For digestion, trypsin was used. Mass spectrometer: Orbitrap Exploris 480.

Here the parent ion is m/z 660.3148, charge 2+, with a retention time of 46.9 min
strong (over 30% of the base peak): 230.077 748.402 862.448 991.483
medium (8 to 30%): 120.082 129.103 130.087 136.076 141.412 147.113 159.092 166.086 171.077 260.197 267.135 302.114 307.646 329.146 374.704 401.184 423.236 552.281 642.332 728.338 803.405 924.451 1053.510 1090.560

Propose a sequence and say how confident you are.
DNVENPVETFR (prob. 0.99)

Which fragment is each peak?
120.082: imm. F, 230.077: b2, 329.146: b3, 374.704: y6²⁺, 423.236: y3, 552.281: y4, 748.402: y6, 862.448: y7, 991.483: y8, 1090.560: y9

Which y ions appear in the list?
y3, y4, y6, y7, y8 and y9.

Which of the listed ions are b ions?
b2 and b3.